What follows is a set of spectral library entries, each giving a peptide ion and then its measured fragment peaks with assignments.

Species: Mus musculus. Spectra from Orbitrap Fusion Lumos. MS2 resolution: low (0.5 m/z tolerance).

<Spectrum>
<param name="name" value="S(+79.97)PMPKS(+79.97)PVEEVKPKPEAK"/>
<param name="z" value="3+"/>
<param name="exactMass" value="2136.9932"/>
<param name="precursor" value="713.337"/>
<mz>129.15 130.13 139.13 147.18 167.05 169.11 175.14 201.13 218.18 222.10 226.24 227.14 228.10 266.17 295.19 298.18 299.12 354.25 359.25 380.94 396.09 426.23 429.48 444.26 445.33 523.42 581.87 648.24 651.38 669.31 670.20 676.12 710.50 749.44 797.56 798.66 823.09 823.92 1154.60 1350.80</mz>
<intensity>100.0 18.8 9.7 16.9 13.4 14.4 15.2 13.1 26.4 9.7 63.7 14.6 10.3 10.9 13.7 84.9 13.5 10.9 13.1 10.1 16.6 15.5 9.8 64.2 16.1 12.7 13.4 13.0 17.2 68.6 18.8 11.7 22.7 9.7 11.7 9.8 27.5 9.9 11.6 9.9</intensity>
<assignment>"y(1)-H2O" "" "" "y(1)" "b(2)-H3PO4" "" "" "y(2)-NH3" "y(2)" "" "" "" "" "" "" "b(3)-H3PO4" "" "" "" "" "b(3)" "y(4)-H2O" "" "y(4)" "y(4) M+1" "" "y(15) 3+" "" "y(6)-H2O" "y(6)" "y(6) M+1" "y(12) 2+" "y(13)-H3PO4 2+" "" "y(7)" "" "y(15)-H3PO4 2+" "" "y(10)" "y(12)"</assignment>
</Spectrum>
Match probability: 99%

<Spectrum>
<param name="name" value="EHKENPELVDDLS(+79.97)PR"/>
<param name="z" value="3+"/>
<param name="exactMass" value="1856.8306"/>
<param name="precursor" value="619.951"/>
<mz>129.03 130.08 136.07 147.06 175.18 183.15 185.11 190.13 201.08 227.15 230.21 242.14 244.17 249.14 267.16 272.21 341.15 344.45 354.07 357.30 358.27 409.69 423.94 425.05 454.25 455.17 506.28 538.42 556.53 569.28 570.33 603.39 667.25 684.39 685.28 782.21 783.35 784.33 896.38 897.40</mz>
<intensity>72.3 28.7 29.8 23.9 55.9 27.0 34.1 27.9 24.1 41.2 30.0 25.9 34.3 37.1 28.9 100.0 25.8 24.3 24.9 25.2 45.0 24.6 41.7 34.2 95.3 28.3 23.1 27.9 34.0 55.2 26.8 31.7 25.5 78.7 30.6 27.6 76.8 28.2 40.9 32.1</intensity>
<assignment>"" "" "" "" "y(1)" "" "" "" "" "" "" "" "" "b(2)-H2O" "b(2)" "y(2)" "y(3)-H3PO4" "" "" "" "" "" "b(7)-H2O 2+" "" "y(4)-H3PO4" "y(4)-H3PO4 M+1" "b(4)-H2O" "" "" "y(5)-H3PO4" "y(5)-H3PO4 M+1" "" "y(5)" "y(6)-H3PO4" "y(6)-H3PO4 M+1" "y(6)" "" "" "" ""</assignment>
</Spectrum>
Match probability: 99%